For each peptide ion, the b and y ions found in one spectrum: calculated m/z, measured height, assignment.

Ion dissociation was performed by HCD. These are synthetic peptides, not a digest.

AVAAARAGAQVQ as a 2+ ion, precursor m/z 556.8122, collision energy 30
147.076	36	y1
171.113	66	b2
242.150	28	b3
246.145	15	y2
313.187	10	b4
370.214	3	b9++
374.203	2	y3
384.224	3	b5
434.243	42	b10++
483.778	10	b11++
540.325	10	b6
611.362	5	b7
668.384	9	b8
729.400	6	y7
739.421	23	b9
800.437	14	y8
867.480	100	b10
871.474	15	y9
942.512	47	y10
966.548	45	b11

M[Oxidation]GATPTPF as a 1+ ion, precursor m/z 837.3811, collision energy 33
205.064	16	b2
263.139	100	y2
276.101	15	b3
364.187	7	y3
377.149	20	b4
461.239	16	y4
474.202	2	b5
562.287	5	y5
575.249	5	b6

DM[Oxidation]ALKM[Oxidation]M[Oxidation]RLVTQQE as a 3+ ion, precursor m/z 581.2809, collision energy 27
148.060	82	y1
263.070	9	b2
276.119	12	y2
334.107	13	b3
513.232	3	b8++
569.775	10	b9++
575.286	11	b5
619.309	47	b10++
648.326	38	y10++
669.833	45	b11++
733.862	65	b12++
740.387	8	y12++
797.891	100	b13++
1020.514	3	y8

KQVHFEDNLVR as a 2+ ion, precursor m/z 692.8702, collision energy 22
175.119	17	y1
257.161	7	b2
356.229	33	b3
493.288	26	b4
501.314	45	y4
515.259	10	y8++
556.280	3	b9++
564.793	14	y9++
605.814	3	b10++
616.341	10	y5
628.823	100	y10++
640.357	10	b5
745.384	19	y6
769.399	10	b6
884.426	40	b7
892.452	38	y7
1029.511	55	y8
1111.553	3	b9
1128.580	45	y9
1210.621	14	b10
1256.638	3	y10

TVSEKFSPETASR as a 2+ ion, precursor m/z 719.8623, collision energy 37
175.119	10	y1
201.123	34	b2
262.151	3	y2
288.155	12	b3
330.669	2	y6++
333.188	5	y3
417.198	4	b4
434.236	18	y4
503.248	3	b9++
511.767	10	y9++
545.293	2	b5
563.278	4	y5
576.288	2	y10++
619.804	7	y11++
660.331	58	y6
669.338	1	y12++
692.361	6	b6
747.363	80	y7
779.393	2	b7
894.432	100	y8
1005.489	4	b9
1022.527	31	y9
1151.569	11	y10
1238.601	34	y11